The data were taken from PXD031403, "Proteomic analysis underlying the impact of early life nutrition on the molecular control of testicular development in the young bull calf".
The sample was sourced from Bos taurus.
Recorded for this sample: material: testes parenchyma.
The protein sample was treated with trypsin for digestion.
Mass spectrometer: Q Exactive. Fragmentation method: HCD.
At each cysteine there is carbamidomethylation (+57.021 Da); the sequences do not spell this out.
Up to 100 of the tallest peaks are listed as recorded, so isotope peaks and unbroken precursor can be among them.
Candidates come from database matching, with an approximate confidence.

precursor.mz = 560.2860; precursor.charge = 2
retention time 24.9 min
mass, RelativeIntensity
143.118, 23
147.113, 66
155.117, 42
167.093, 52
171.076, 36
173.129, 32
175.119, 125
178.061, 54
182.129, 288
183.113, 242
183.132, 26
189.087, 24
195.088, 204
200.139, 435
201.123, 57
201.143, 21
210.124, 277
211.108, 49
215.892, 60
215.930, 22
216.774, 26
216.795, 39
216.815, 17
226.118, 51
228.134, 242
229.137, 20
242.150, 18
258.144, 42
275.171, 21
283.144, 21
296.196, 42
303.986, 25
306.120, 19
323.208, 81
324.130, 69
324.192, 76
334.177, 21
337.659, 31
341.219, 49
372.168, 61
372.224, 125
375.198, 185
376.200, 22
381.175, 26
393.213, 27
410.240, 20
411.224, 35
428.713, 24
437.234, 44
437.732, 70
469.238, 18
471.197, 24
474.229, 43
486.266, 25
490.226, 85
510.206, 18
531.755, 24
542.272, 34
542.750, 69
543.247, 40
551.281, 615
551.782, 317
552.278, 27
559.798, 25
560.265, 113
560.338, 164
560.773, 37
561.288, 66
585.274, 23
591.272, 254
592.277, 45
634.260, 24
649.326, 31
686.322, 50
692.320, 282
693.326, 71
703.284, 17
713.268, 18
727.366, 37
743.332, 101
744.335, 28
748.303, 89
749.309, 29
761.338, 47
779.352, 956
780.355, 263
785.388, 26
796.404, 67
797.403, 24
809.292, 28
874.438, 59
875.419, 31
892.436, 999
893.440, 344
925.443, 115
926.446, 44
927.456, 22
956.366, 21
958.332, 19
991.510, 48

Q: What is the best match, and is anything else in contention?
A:
1. QVISTTDAER (99%)

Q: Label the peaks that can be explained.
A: 175.119 is y1, 375.198 is y3, 490.226 is y4, 591.272 is y5, 692.320 is y6, 779.352 is y7, 892.436 is y8, 991.510 is y9, 228.134 is b2, 341.219 is b3, 337.659 is y6-18^2, 761.338 is y7-18, 381.175 is y7-18^2, 210.124 is b2-18, 211.108 is b2-17, 323.208 is b3-18, 324.192 is b3-17, 410.240 is b4-18, 411.224 is b4-17, 727.366 is b7-18, 200.139 is a2, 551.281 is precursor-18^2, 171.076 is ST-18 internal, 173.129 is IS-28 internal, 183.113 is IS-18 internal, 189.087 is ST internal, 201.123 is IS internal, 201.143 is a2+i, 229.137 is b2+i, 376.200 is y3+i, 551.782 is precursor-18^2+i, 592.277 is y5+i, 693.326 is y6+i, 780.355 is y7+i, 893.440 is y8+i

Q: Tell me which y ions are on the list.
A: y1, y3, y4, y5, y6, y7, y8 and y9.